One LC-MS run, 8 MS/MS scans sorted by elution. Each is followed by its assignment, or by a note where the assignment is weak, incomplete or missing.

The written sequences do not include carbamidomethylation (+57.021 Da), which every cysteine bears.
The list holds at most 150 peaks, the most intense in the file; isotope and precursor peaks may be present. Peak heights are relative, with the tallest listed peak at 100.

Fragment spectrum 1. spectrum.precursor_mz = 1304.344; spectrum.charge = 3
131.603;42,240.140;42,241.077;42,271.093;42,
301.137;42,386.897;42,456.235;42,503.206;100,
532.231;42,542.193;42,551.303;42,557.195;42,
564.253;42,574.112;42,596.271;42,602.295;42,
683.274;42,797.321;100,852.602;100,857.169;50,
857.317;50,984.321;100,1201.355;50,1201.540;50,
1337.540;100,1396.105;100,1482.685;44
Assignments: no assignments
Rank 1: no peptide assigned

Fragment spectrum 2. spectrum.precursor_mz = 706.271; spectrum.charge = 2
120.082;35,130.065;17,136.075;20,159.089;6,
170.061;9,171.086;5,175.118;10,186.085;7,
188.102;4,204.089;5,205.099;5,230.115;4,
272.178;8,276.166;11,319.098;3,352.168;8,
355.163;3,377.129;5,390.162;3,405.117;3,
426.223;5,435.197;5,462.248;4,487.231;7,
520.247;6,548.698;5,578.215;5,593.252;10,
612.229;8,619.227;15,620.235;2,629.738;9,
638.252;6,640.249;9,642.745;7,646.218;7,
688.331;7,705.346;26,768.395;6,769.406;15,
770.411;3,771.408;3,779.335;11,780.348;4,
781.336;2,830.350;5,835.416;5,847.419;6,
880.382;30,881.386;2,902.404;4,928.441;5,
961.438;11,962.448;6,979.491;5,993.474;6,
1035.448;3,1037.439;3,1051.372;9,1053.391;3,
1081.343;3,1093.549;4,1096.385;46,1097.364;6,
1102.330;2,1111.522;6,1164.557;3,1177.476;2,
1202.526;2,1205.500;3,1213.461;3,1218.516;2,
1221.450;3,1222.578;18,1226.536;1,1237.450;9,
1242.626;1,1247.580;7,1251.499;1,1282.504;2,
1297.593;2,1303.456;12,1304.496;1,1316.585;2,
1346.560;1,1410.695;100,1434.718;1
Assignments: no assignments
Rank 1: none found

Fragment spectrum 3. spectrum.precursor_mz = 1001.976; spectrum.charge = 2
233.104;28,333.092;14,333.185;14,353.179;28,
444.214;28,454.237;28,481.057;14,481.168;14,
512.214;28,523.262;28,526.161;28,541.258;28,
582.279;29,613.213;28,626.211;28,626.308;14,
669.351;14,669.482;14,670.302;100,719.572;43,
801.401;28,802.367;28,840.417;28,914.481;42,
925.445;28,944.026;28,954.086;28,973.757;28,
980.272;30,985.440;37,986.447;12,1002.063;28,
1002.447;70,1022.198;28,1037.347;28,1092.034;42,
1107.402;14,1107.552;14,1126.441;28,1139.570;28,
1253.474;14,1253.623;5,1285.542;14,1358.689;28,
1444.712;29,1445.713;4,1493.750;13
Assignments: no assignments
Rank 1: unassigned

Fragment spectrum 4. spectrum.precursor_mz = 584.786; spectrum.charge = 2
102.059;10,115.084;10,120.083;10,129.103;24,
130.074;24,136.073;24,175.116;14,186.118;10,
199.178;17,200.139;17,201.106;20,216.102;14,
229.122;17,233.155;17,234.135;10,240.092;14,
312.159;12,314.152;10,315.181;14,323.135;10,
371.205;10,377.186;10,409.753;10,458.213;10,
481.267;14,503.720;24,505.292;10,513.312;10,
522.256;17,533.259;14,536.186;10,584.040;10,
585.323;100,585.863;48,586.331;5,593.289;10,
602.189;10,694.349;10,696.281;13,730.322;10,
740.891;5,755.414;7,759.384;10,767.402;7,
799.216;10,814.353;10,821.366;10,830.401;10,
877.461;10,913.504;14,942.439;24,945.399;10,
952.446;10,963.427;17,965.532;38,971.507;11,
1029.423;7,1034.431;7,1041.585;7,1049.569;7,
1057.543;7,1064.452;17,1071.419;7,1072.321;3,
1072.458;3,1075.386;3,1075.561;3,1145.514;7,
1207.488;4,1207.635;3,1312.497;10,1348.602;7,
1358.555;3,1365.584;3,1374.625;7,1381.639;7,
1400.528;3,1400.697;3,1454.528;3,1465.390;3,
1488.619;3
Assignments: no assignments
Rank 1: unassigned

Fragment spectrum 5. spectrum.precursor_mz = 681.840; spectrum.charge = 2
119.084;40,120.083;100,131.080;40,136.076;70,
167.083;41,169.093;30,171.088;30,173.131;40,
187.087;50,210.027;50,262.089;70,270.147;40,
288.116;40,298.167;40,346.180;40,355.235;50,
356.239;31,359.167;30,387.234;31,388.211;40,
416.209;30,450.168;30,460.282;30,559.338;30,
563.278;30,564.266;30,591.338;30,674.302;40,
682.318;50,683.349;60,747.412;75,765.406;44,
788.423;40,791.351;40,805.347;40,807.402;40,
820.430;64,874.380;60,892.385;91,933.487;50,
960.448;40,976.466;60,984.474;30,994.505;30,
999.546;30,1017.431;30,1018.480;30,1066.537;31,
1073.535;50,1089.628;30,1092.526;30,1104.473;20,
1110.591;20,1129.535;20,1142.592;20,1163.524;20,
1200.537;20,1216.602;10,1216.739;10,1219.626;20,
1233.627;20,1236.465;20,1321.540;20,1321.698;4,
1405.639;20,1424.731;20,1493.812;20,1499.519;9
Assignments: no assignments
Rank 1: not identified

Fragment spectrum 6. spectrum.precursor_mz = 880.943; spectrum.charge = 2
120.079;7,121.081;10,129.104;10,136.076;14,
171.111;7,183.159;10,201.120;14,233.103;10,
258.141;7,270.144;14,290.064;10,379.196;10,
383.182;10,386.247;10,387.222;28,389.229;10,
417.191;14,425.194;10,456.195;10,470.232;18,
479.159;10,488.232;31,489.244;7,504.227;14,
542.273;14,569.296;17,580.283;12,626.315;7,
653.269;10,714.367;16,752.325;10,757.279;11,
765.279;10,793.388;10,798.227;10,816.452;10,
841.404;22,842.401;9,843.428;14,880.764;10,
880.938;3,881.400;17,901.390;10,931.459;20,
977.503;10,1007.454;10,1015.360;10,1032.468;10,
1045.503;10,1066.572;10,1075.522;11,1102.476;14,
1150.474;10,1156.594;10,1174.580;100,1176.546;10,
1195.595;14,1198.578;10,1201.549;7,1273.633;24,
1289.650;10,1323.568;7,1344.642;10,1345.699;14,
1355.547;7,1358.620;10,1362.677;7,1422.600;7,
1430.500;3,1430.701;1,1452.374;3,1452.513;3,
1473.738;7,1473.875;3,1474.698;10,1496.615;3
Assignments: y7 (816.452), y8 +D (931.459), y10 +GW (1174.580), y11 +V (1273.633), y13 +EA (1473.738), b4 (417.191), b5 +A (488.232), y2-H2O (258.141), b3-H2O (270.144), b5-H2O (470.232), b6-H2O (569.296), b7-H2O (626.315), precursor^2 (880.938)
Rank 1: SSLEAVGWDENLALEK
Certainty: fairly high
Chemical formula: C77H121N19O28; Calculated monoisotopic mass: 1759.8628 Da; Explained intensity: 30%; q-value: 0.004

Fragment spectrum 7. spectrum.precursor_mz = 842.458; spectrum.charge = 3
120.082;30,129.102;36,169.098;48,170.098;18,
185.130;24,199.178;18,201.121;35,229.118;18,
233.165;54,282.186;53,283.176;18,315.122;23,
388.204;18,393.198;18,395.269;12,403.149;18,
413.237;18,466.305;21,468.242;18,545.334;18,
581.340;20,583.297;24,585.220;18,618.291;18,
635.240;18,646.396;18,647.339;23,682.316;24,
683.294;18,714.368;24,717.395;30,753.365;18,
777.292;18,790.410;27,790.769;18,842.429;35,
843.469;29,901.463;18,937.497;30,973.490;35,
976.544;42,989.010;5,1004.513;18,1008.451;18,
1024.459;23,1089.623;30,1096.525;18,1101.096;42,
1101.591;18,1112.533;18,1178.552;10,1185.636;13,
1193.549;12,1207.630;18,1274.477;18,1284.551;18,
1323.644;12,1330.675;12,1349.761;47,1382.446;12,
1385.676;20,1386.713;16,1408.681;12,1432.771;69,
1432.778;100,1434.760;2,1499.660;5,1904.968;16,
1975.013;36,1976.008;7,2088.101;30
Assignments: no assignments
Rank 1: unidentified

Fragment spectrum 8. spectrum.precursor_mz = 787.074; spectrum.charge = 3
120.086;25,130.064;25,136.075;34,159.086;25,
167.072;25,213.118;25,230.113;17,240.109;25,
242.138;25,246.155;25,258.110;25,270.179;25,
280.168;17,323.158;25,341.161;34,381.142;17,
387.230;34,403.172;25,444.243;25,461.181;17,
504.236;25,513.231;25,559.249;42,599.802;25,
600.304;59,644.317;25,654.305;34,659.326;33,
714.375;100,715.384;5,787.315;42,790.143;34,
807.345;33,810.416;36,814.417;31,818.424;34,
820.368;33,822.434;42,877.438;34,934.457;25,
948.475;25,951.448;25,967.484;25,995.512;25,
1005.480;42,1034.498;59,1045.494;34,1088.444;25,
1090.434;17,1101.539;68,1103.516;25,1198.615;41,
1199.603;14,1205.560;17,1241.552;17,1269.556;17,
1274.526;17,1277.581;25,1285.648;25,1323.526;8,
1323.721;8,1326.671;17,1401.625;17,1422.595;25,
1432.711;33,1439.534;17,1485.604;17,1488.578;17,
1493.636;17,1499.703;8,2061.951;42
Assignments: y4 (504.236), y11 (1101.539), y12 +P (1198.615), y12^2 (599.802), y13 +S (1285.648), y14 +F (1432.711), b8 (814.417)
Rank 1: GLLTSDQVLFSPPGAATTVDVDR
Certainty: medium

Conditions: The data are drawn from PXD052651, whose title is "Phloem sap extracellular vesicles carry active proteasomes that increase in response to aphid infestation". The sample comes from Cucumis melo var. momordica. Sample conditions: material: phloem sap extracellular vesicles. The peptides result from digestion with trypsin. Spectra from TripleTOF 5600.